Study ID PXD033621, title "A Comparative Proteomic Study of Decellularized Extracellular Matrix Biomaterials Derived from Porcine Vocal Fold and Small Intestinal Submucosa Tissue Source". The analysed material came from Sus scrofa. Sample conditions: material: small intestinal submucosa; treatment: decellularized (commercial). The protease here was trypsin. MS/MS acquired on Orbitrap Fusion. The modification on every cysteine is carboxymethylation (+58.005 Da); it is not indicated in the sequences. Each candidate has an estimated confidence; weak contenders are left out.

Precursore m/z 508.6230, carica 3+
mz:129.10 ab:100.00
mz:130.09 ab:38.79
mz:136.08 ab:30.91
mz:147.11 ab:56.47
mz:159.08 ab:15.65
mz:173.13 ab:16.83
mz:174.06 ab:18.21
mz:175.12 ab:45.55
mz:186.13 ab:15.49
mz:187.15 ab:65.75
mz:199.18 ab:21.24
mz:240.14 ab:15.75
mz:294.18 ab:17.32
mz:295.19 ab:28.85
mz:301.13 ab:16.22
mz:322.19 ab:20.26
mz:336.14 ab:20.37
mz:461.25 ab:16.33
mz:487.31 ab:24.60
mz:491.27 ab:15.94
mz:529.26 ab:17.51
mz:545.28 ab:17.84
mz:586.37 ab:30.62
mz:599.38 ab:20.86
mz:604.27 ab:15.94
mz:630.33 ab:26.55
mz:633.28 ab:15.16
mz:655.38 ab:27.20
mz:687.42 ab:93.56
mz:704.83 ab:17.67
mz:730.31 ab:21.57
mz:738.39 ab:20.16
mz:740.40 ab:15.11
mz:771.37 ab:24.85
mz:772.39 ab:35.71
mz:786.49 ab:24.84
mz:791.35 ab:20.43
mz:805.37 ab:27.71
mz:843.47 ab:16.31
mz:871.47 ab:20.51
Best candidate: TLKEEHVTVAQLR
Conf.: confident
PTMs: none
Molecular formula: C66H114N20O21
Mass error: +0.3 ppm
Matched intensity: 31%
Bond coverage: 6 of 12
Explained peaks: 175.12 = y(1), 487.31 = y(4), 586.37 = y(5), 687.42 = y(6), 786.49 = y(7), 655.38 = y(11)++, 738.39 = b(6), 461.25 = b(8)-NH3++, 187.15 = a(2)